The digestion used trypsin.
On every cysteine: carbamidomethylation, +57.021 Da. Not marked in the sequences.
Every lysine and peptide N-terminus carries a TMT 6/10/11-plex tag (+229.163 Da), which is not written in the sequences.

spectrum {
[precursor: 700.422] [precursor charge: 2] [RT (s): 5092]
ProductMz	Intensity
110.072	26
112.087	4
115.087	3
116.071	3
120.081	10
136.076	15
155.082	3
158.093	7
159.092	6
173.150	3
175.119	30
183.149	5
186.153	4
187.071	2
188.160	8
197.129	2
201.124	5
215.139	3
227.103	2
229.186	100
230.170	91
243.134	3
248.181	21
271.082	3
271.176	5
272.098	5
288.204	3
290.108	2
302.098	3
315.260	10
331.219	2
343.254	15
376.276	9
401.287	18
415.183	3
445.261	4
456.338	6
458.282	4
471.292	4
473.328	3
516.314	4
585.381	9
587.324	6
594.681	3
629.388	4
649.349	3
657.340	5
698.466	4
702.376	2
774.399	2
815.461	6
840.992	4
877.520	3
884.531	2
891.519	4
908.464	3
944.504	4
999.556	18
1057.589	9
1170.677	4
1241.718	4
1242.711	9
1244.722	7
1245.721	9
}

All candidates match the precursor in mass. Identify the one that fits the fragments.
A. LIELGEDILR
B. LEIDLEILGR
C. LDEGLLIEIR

Which one? A, LIELGEDILR. Matched b and y ion counts: 14 for A, 5 for B and 6 for C.

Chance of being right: 99%
Fragment annotation: 230.170 intact tag; 175.119 y1; 999.556 b7; 401.287 y3; 343.254 b1; 315.260 a1; 1057.589 y9; 585.381 b3; 158.093 y1-17; 456.338 b2; 815.461 y7; 271.176 y2-17; 698.466 b4; 112.087 imm R-17; 944.504 y8; 516.314 y4; 288.204 y2; 302.098 GED internal; 415.183 LGED internal; 702.376 y6; 884.531 b6